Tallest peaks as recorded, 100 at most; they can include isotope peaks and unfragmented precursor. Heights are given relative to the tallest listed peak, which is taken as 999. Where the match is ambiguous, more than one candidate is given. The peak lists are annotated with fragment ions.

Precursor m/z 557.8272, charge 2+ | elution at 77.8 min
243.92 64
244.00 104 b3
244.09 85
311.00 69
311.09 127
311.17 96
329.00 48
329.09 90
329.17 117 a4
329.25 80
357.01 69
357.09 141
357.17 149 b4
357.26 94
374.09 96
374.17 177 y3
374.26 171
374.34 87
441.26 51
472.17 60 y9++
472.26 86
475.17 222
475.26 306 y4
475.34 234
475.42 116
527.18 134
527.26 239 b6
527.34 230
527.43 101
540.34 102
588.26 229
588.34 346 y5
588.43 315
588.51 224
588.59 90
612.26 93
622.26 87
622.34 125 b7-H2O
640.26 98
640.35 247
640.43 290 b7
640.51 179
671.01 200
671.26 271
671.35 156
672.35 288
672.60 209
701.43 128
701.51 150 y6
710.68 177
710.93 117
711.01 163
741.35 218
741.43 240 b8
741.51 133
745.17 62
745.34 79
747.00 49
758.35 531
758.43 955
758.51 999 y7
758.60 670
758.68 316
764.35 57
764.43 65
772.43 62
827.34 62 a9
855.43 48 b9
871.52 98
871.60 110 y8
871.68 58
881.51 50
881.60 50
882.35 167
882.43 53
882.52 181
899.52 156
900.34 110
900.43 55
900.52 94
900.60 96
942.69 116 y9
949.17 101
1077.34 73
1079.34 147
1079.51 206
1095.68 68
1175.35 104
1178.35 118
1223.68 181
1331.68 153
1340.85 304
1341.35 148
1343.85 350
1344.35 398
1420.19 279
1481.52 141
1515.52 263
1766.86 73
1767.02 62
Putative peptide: GDAIGLITNLK (prob. 90%)
Mods: none; Chemical formula: C49H87N13O16; Monoisotopic mass: 1113.6394 Da; Precursor error: +0.4 ppm; Explained intensity: 21%; Protein match: FMN dependent NADH:quinone oxidoreductase (azoR, A0AAE2JT63); Observed mass: 1113.640 Da; Stretches of unproven order: G1-D2, L10-K11

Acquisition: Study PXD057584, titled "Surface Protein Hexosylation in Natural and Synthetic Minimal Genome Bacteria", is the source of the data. The study covers Mycoplasmoides genitalium G37 and Mycoplasma mycoides subsp. capri str. GM12. Conditions of this sample: strain: JCVI-Syn3A; material: membrane-enriched cell fraction; genotype: synthetic minimal genome; medium: SP4 medium with 3 mg/mL maltose; time: stationary phase; extract: trypsin/Lys-C digest, C18 cleanup. Protein cleavage by trypsin. Instrument used: LTQ Orbitrap Velos Pro. Fragment m/z values are accurate only to about 0.5.